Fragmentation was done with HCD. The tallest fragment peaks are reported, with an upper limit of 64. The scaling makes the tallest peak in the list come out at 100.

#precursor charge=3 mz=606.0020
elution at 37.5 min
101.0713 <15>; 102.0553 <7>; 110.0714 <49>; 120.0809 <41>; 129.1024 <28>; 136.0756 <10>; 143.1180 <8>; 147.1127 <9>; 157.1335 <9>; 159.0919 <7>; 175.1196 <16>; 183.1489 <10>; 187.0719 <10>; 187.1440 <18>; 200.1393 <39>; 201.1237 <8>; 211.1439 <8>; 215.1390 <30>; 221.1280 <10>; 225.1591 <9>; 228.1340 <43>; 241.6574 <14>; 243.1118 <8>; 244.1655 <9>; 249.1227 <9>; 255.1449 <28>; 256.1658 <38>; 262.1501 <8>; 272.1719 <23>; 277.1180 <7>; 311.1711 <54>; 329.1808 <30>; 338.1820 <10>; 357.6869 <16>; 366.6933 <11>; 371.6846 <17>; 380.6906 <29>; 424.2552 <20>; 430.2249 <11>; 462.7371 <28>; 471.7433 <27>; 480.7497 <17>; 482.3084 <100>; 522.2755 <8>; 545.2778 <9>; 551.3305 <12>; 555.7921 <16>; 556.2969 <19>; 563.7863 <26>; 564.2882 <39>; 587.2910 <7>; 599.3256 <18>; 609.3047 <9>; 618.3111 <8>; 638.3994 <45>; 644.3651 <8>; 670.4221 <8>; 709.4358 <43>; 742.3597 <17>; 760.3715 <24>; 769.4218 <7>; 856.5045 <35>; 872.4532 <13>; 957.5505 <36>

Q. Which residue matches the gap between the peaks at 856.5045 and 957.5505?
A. Spacing 101.0460 -> threonine (T), residue mass 101.0477.

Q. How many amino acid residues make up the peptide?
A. Peptide length = 17 residues.

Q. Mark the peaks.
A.
175.12 → y1 +R
272.17 → y2 +P
482.31 → y4 +PI
241.66 → y4^2+
638.40 → y6 +GV
709.44 → y7 +A
856.50 → y8 +F
957.55 → y9 +T
187.07 → b2 +EG
760.37 → b7
380.69 → b7^2+
430.22 → b8^2+ +V
480.75 → b9^2+ +T
618.31 → b12^2+ +FAG
255.14 → y2-NH3
742.36 → b7-H2O
371.68 → b7-H2O^2+
471.74 → b9-H2O^2+
545.28 → b10-H2O^2+
609.30 → b12-H2O^2+
102.06 → a1
183.15 → int(PI-CO)
201.12 → int(TV)
211.14 → int(PI)
221.13 → int(TF-CO)
228.13 → int(AGV)
249.12 → int(TF)
338.18 → int(VHT)
110.07 → imm(H)
120.08 → imm(F)

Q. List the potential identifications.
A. EGVHTVHVTFAGVPIPR (99%)

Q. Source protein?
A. Filamin-A (FLNA, P21333), residues 451 to 467.